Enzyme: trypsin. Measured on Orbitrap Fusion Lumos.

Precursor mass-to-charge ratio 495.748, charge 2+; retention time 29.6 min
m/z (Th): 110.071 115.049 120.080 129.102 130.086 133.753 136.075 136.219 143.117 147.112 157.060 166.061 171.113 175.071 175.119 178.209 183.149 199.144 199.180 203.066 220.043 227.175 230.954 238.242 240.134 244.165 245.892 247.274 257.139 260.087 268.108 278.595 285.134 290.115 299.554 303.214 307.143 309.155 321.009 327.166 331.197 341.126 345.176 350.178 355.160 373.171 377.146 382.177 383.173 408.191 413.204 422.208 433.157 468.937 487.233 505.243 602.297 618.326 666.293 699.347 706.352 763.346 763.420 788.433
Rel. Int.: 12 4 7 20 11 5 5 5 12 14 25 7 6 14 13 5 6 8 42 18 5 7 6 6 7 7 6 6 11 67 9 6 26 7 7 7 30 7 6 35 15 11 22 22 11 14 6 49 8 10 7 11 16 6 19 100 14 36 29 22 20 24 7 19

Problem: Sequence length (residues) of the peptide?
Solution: It contains 9 residues.

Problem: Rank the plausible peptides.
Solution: SDGLLPTC(cam)K
P(correct): 99%
Competing matches: none

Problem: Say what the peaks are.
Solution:
129.102,y(1)-18
130.086,y(1)-17
147.112,y(1)
175.071,a(2)
203.066,b(2)
260.087,b(3)
290.115,y(2)-17
307.143,y(2)
345.176,a(4)
355.160,b(4)-18
373.171,b(4)
408.191,y(3)
487.233,prec-17^2
505.243,y(4)
618.326,y(5)
788.433,y(7)